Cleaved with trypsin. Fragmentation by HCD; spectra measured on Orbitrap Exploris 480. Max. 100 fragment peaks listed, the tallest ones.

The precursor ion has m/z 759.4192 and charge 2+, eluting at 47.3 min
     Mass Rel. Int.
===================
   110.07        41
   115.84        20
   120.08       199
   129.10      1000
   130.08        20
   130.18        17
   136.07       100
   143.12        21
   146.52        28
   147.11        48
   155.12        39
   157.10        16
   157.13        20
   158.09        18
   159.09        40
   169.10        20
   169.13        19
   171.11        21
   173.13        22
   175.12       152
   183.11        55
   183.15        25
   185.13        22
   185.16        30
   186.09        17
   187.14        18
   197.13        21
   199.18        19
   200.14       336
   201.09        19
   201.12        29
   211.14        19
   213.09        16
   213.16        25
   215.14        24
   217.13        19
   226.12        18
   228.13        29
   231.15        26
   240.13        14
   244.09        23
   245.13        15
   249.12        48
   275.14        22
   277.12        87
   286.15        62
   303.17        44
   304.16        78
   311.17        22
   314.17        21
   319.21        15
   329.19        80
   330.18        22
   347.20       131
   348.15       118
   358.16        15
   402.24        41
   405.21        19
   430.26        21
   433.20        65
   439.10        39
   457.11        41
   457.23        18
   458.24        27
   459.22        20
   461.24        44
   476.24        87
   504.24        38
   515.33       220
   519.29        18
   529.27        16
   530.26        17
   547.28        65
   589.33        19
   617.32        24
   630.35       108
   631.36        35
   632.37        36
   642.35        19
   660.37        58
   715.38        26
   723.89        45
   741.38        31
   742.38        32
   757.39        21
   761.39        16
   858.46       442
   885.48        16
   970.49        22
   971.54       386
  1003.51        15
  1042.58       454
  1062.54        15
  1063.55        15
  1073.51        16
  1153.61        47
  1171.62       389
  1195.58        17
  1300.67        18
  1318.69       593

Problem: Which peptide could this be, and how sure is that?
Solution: AKFEALVEDLVQR (secure, 99%)

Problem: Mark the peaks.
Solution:
y11: 1318.69
y9: 1042.58
y7: 858.46
y10: 1171.62
y8: 971.54
b2: 200.14
y4: 515.33
imm(F): 120.08
y1: 175.12
b3: 347.20
int FEA: 348.15
y5: 630.35
int FE: 277.12
b4: 476.24
b3-H2O: 329.19
b5: 547.28
y2-NH3: 286.15
b6: 660.37
b2-NH3: 183.11
int FE-CO: 249.12
y10-H2O: 1153.61
y12++: 723.89
y2: 303.17
int FEAL: 461.24
y3: 402.24
a6: 632.37
y6-H2O: 741.38
int LV-CO: 185.16
int VQ: 228.13
b4-H2O: 458.24
y12-NH3++: 715.38
int LV: 213.16
b3-NH3: 330.18
int AL: 185.13
int EAL: 314.17
int AL-CO: 157.13
b4-NH3: 459.22
b6-H2O: 642.35
int EA: 201.09
int KFE: 405.21
y1-NH3: 158.09
int LVED: 457.23
a5: 519.29
y11-H2O: 1300.67
b5-NH3: 530.26
b5-H2O: 529.27
a3: 319.21

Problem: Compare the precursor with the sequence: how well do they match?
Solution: The calculated m/z is 759.4197, so the error is -0.7 ppm.

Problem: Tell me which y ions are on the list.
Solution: y1, y2, y3, y4, y5, y7, y8, y9, y10, y11 and y12.

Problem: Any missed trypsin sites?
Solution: 1 missed, following K2.

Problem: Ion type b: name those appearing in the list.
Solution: b2, b3, b4, b5 and b6.